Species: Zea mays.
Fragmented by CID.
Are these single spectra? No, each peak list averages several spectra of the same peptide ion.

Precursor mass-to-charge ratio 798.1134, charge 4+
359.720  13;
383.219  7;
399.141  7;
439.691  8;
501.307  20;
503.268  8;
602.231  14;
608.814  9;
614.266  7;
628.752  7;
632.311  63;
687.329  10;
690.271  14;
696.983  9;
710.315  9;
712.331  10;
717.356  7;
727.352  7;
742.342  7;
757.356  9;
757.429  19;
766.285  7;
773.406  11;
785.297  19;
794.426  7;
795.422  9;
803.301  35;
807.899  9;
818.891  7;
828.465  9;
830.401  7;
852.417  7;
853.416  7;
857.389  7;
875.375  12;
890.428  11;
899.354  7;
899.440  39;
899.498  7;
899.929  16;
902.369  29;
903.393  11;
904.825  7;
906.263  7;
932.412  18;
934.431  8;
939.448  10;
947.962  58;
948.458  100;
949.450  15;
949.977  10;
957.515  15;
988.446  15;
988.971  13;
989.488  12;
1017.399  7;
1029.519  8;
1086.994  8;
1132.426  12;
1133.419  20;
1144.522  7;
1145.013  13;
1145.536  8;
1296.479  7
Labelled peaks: y4 (503.268), y16²⁺ (899.440), y17²⁺ (947.962), y17³⁺ (632.311), y19²⁺ (1086.994), y20²⁺ (1144.522), b5 (602.231), b7 (803.301), b8 (902.369), b9 (1017.399), b10 (1132.426), y16-H2O²⁺ (890.428), y17-NH3²⁺ (939.448), b7-H2O (785.297), y16²⁺ M+1 (899.929), y17²⁺ M+1 (948.458), y20²⁺ M+1 (1145.013)
Matches:
1) EHMGFSNVN[+0.9840]DYPPSDTLELSSDHLIENK 90%
Calculated mass: 3188.4244 Da
Explained intensity: 49%
Bond coverage: 8 of 27